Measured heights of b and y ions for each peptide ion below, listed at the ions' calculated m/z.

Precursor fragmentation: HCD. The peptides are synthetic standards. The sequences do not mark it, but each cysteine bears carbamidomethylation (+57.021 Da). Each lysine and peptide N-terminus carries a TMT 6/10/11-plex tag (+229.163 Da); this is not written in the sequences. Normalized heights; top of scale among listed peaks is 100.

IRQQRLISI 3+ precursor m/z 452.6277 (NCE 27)
132.102	50	y1
219.134	100	y2
250.181	34	b2^2+
314.211	8	b3^2+
429.264	12	y7^2+
456.290	16	b5^2+
507.314	6	y8^2+
569.375	8	b7^2+
857.520	6	y7

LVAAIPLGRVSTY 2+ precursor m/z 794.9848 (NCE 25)
182.081	2	y1
283.129	4	y2
343.254	61	b1
442.323	50	b2
513.360	31	b3
560.874	17	b9^2+
584.397	44	b4
610.408	9	b10^2+
653.924	12	b11^2+
682.352	5	y6
697.481	100	b5
704.448	26	b12^2+
892.489	84	y8
907.618	3	b7
1005.573	15	y9
1076.610	18	y10
1147.647	25	y11
1246.715	18	y12

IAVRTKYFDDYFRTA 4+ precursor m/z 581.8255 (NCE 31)
518.313	100	b9^3+
556.656	100	b10^3+
657.336	25	y5
772.362	25	y6